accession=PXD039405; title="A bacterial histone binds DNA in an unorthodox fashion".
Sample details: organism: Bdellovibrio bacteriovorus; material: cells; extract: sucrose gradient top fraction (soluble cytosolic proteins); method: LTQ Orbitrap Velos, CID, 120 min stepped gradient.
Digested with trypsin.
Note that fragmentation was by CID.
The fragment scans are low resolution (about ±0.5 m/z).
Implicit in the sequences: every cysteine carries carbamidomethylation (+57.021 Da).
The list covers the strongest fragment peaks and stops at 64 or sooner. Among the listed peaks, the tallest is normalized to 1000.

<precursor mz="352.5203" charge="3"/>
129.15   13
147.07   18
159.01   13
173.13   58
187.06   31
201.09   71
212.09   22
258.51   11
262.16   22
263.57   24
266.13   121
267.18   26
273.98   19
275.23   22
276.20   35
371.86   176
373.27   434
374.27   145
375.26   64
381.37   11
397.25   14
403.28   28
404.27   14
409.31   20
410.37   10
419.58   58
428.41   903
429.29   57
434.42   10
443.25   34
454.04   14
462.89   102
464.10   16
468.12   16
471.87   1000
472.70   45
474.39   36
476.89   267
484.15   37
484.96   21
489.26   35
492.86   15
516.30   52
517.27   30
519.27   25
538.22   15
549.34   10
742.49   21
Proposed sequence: LSLSENHQK 99%
PTMs: none
Monoisotopic mass: 1054.5407 Da
Share of listed intensity explained: 57%
Bonds covered: 5 of 8
Source protein: Uncharacterized protein (B9G79_05855, A0A1Z3N6P9)
Taxon: Bdellovibrio bacteriovorus
Order not fixed by the main ion series: S4-E5, N6-H7, Q8-K9
Fragment ions: a(2) (173.13); y(4)^2 (263.57); b(5)^2 (266.13); y(2) (275.23); y(6)^2 (371.86); y(7)^2 (428.41); y(8)-H2O^2 (462.89); y(8)^2 (471.87); y(6) (742.49)